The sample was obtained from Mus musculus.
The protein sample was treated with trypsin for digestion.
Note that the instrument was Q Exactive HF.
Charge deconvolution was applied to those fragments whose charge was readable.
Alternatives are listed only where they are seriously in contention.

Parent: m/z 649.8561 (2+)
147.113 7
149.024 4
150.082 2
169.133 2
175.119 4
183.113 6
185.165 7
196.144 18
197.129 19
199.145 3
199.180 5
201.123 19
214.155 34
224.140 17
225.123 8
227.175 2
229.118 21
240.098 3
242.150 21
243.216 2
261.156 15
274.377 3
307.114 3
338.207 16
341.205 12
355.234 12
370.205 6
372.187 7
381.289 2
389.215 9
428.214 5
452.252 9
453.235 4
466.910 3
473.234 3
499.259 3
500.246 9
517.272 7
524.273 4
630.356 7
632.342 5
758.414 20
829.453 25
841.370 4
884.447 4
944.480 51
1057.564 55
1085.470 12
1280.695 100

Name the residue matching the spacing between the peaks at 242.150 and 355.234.
The observed gap, 113.084, agrees with the residue mass of leucine or isoleucine (L/I), 113.084.

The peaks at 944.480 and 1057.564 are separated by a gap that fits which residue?
The match is leucine or isoleucine (L/I): gap 113.084, residue mass 113.084.

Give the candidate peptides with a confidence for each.
* QLLDAQLQQNK	high

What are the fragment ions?
y1 +K 147.113 | y2 +N 261.156 | y3 +Q 389.215 | y4 +Q 517.272 | y5 +L 630.356 | y6 +Q 758.414 | y7 +A 829.453 | y8 +D 944.480 | y9 +L 1057.564 | b2 +QL 242.150 | b3 +L 355.234 | y3-NH3 372.187 | y4-H2O 499.259 | y4-NH3 500.246 | b2-H2O 224.140 | b2-NH3 225.123 | b3-NH3 338.207 | b4-H2O 452.252 | b4-NH3 453.235 | b5-NH3 524.273 | a2 214.155 | internal LL-CO 199.180 | internal LD-CO 201.123 | internal LL 227.175 | internal LD 229.118 | internal LDAQ 428.214

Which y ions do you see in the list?
y1, y2, y3, y4, y5, y6, y7, y8 and y9.

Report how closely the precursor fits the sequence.
The calculated m/z comes out at 649.8568, for an error of -1.1 ppm.

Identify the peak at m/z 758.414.
m/z: 758.414 | Ion: y6 | Description: the last 6 residues (QLQQNK), charge 1+

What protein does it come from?
Golgb1 protein (Golgb1, B2RWW2), residues 2541 to 2551.